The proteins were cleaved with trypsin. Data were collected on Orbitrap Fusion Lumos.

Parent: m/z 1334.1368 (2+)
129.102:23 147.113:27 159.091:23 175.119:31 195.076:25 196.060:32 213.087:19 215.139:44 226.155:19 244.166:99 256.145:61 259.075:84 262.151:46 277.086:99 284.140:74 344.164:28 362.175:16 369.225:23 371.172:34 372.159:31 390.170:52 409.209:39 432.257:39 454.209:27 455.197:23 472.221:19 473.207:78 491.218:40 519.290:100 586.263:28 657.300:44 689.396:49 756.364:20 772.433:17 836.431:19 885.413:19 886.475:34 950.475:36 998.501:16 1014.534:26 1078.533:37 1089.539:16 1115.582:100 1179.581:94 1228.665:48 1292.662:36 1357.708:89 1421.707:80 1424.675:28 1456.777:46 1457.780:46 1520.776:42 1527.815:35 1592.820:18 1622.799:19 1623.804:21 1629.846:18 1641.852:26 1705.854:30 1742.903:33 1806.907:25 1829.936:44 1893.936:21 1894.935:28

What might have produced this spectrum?
EM[Oxidation]ITPWSTNAVEITQNM[Oxidation]GISGISR
Reliability: high, 99%

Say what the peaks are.
519.290,y5
1115.582,y11-64
277.086,b2
1179.581,y11
1357.708,y13-64
259.075,b2-18
1421.707,y13
473.207,b4-18
284.140,internal PW
256.145,internal PW-28
390.170,b3
689.396,y7
1228.665,y12-64
1457.780,y14-64 13C
1456.777,y14-64
262.151,y2
215.139,internal IT
1829.936,y18-64
657.300,internal PWSTNA
1520.776,y14
491.218,b4
432.257,y4
1078.533,y10
950.475,y9
1292.662,y12
1527.815,y15-64
886.475,y9-64
371.172,internal PWS
1742.903,y17-64
372.159,b3-18
175.119,y1
1705.854,y16
1894.935,y18 13C
586.263,internal PWSTN
1641.852,y16-64
1014.534,y10-64
1806.907,y17
159.091,W immonium
1893.936,y18
472.221,internal TPWS
213.087,b2-64
836.431,y8
772.433,y8-64
362.175,a3